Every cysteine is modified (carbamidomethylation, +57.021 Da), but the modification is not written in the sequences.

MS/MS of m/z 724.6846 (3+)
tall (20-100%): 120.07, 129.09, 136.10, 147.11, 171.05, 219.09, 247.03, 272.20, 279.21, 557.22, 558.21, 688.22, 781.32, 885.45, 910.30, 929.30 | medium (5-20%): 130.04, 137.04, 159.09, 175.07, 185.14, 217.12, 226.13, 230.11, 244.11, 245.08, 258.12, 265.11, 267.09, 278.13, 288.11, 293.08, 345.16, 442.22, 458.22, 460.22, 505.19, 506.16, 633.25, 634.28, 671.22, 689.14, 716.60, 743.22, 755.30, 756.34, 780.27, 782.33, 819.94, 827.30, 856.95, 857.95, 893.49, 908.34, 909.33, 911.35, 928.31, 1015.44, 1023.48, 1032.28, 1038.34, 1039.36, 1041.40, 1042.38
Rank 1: MLQFHVATLVDNDMPGMPR
ID confidence: 0.99
Alternatives: none
Modifications: none
Chemical formula: C94H150N26O27S3
Theoretical neutral mass: 2171.0326 Da
Mass error: -0.3 ppm
Matched intensity: 38%
Cleavages seen: 10 of 18
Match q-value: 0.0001
Observed mass: 2171.032 Da
Residues whose order the peaks leave open: M1-V6, A7-T8, D11-D13
Interpreted peaks: 557.22 [y5], 885.45 [b16++], 279.21 [y5++], 558.21 [y5 isotope], 120.07 [immonium F], 688.22 [y6], 272.20 [y2], 756.34 [b6], 1032.28 [y9], 928.31 [b8], 1041.40 [b9], 217.12 [a2], 460.22 [y4], 442.22 [y4-H2O], 689.14 [y6 isotope], 827.30 [b7 or y15++], 671.22 [y6-NH3], 1042.38 [b9 isotope], 175.07 [y1], 856.95 [b15++]

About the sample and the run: Organisms in this study: Drosophila melanogaster and Homo sapiens. Protein cleavage by trypsin. Instrument of acquisition: Orbitrap Fusion. Fragments were measured at unit resolution, so match them within 0.5 m/z.